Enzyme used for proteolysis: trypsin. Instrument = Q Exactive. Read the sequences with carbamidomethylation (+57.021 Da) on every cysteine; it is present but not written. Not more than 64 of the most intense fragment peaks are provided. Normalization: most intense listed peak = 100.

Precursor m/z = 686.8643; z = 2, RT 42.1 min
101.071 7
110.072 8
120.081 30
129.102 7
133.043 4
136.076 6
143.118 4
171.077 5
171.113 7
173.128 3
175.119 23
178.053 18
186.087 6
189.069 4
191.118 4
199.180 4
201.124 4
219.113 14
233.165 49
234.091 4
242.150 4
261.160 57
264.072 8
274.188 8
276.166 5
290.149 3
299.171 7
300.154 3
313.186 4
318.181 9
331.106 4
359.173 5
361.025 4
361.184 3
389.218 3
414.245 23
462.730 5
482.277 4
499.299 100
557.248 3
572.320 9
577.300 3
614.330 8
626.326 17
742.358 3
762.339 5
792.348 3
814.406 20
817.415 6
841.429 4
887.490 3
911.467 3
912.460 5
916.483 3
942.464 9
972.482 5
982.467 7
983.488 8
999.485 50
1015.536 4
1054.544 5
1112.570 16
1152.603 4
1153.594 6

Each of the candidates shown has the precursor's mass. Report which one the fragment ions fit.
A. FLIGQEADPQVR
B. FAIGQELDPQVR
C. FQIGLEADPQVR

Best fit: A
Series b and y, matched ions: 9 for A, 6 for B and 6 for C.

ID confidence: 99%
Peak assignments: 101.07 -> Imm-Q, 120.08 -> Imm-F, 143.12 -> internal IG-CO, 171.11 -> internal IG, 175.12 -> y1, 186.09 -> internal GQ, 233.17 -> a2, 261.16 -> b2, 274.19 -> y2, 299.17 -> internal IGQ, 462.73 -> y8-H2O^2+, 482.28 -> y4-NH3, 499.30 -> y4, 614.33 -> y5, 814.41 -> y7, 942.46 -> y8, 982.47 -> y9-NH3, 999.49 -> y9, 1112.57 -> y10